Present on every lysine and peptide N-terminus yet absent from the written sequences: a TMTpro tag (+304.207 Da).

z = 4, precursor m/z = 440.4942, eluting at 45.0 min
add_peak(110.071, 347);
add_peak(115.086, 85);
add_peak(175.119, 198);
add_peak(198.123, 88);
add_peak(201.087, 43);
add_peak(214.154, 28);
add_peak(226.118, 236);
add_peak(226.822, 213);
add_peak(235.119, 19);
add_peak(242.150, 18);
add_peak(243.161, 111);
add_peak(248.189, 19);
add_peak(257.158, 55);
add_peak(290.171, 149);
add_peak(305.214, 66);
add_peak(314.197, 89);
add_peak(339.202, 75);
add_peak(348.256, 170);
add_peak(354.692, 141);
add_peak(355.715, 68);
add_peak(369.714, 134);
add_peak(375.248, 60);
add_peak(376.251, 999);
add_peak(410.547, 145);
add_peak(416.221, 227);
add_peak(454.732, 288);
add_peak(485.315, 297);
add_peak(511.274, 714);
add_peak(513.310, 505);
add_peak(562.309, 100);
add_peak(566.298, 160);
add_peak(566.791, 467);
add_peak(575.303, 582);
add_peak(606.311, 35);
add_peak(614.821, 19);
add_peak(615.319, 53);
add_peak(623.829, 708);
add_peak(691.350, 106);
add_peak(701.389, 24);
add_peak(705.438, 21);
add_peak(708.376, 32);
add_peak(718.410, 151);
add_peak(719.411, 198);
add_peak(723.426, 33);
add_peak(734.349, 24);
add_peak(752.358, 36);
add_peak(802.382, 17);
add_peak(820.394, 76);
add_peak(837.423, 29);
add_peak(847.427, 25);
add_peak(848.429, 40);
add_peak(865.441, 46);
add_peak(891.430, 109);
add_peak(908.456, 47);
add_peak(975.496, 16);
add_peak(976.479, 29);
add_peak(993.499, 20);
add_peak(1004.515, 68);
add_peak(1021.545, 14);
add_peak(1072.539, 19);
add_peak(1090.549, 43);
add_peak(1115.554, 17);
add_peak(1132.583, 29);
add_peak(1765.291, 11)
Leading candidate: AHPQLAEEFTRR
Certainty: 0.99
Elemental formula: C71[13C]7H124N22[15N]2O22
Calculated monoisotopic mass: 1757.9498 Da
Intensity explained: 83%
Peak identities: 175.119 (y1), 290.171 (y4++), 708.376 (y5), 354.692 (y5++), 837.423 (y6), 908.456 (y7), 454.732 (y7++), 1021.545 (y8), 511.274 (y8++), 575.303 (y9++), 623.829 (y10++), 416.221 (y10+++), 376.251 (b1), 513.310 (b2), 257.158 (b2++), 369.714 (b4++), 314.197 (y2-NH3), 562.309 (y4-NH3), 691.350 (y5-NH3), 820.394 (y6-NH3), 891.430 (y7-NH3), 1004.515 (y8-NH3), 566.298 (y9-H2O++), 566.791 (y9-NH3++), 614.821 (y10-H2O++), 615.319 (y10-NH3++), 348.256 (a1), 485.315 (a2), 198.123 (int. PQ-CO), 201.087 (int. AE), 214.154 (int. QL-CO), 226.118 (int. PQ), 235.119 (int. HP), 242.150 (int. QL), 339.202 (int. PQL), 110.071 (immonium H), 305.214 (intact tag)

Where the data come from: The sample was digested using trypsin. The mass spectrometer used for acquisition was Orbitrap Fusion Lumos.